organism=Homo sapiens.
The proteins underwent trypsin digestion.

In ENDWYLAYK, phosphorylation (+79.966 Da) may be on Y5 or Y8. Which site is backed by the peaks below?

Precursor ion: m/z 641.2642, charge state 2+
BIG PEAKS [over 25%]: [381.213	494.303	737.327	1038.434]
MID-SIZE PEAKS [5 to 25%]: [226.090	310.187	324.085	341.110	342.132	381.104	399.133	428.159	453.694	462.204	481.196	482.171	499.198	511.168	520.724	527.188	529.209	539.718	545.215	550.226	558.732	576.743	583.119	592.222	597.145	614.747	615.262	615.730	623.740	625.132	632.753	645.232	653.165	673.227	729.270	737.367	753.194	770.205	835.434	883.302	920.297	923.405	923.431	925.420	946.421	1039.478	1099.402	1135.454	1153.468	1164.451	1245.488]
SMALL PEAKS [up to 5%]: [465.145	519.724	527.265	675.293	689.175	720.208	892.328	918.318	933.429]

Position of the modification: Y5. Written out: ENDWY[+79.9663]LAYK. Y5 accounts for y3 at 381.213 and y4 at 494.303, which Y8 cannot do.

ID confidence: confident
Ions assigned:
381.21	y3
494.30	y4
737.33	y5
923.41	y6
462.20	y6²⁺
1038.43	y7
519.72	y7²⁺
576.74	y8²⁺
453.69	y6-NH3²⁺
1135.45	y8-NH3
341.11	b3-H2O
527.19	b4-H2O
883.30	b6-H2O
632.75	prec-NH3²⁺
428.16	int Y[+79.9663]LA